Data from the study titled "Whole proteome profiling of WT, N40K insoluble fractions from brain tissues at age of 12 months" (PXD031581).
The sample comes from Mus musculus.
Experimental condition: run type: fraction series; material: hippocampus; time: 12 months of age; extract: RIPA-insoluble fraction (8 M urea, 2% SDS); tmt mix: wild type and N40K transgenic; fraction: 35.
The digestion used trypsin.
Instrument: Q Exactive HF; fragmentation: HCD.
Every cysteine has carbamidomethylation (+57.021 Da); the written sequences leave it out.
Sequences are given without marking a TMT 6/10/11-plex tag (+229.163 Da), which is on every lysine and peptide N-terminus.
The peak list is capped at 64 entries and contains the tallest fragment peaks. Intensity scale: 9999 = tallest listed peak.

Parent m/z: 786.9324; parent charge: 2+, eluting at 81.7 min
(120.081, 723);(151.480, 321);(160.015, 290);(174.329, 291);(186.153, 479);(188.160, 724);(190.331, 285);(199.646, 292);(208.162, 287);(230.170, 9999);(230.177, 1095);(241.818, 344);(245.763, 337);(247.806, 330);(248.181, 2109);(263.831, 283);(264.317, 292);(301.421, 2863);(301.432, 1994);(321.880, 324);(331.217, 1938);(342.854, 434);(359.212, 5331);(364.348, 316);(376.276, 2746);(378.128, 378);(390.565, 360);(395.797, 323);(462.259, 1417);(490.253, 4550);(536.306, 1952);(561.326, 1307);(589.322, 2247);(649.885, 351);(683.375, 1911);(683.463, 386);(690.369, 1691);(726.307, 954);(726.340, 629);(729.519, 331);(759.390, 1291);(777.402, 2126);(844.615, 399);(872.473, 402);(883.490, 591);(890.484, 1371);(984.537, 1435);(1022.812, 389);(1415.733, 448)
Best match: EMVTSLFCK
Assignment confidence: near certain
Mods: only the fixed ones | Formula: C64[13C]8H119N13[15N]2O19S2 | Error: +2.9 ppm | Intensity explained: 70% | Cleavages seen: 8 of 8 | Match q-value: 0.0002 | From protein: Ryanodine receptor 2 (Ryr2, E9Q401) | Protein's organism: Mus musculus | Order not shown by the fragments: none
Peak labels: 230.17 whole tag | 359.21 b1 | 490.25 b2 | 376.28 y1 | 589.32 b3 | 777.40 b5 | 536.31 y2 | 331.22 a1 | 683.38 y3 | 690.37 b4 | 984.54 y6 | 462.26 a2 | 890.48 b6 | 561.33 a3 | 759.39 b5-18 | 120.08 imm F | 883.49 y5 | 872.47 b6-18